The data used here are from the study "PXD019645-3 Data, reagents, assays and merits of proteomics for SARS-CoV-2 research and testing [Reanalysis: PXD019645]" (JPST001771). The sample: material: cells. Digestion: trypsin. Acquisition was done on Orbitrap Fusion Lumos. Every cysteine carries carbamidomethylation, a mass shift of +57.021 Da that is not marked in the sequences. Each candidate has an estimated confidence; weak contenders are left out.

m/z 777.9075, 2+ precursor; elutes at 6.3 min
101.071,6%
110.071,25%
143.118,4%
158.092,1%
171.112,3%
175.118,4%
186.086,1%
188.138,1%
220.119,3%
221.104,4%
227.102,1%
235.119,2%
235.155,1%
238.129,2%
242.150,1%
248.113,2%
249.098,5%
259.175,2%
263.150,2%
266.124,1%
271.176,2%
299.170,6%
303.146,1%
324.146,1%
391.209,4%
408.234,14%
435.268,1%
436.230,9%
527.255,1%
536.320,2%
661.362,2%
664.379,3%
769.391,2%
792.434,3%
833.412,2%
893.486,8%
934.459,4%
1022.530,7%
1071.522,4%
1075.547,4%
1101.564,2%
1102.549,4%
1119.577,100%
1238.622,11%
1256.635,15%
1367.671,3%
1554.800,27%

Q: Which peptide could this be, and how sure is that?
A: GLQHPETQQTFIR
Match confidence: high

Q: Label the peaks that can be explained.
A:
101.071 Imm-Q
110.071 Imm-H
143.118 a2
158.092 y1-NH3
171.112 b2
175.118 y1
227.102 int(PE)
235.119 int(HP)
238.129 int(QH-CO)
242.150 int(LQ)
266.124 int(QH)
271.176 a3
299.170 b3
408.234 a4
435.268 y3
436.230 b4
536.320 y4
664.379 y5
769.391 precursor-NH3++
792.434 y6
893.486 y7
1022.530 y8
1101.564 y9-H2O
1119.577 y9
1238.622 y10-H2O
1256.635 y10
1367.671 y11-NH3
1554.800 precursor

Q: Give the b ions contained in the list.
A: b2, b3 and b4.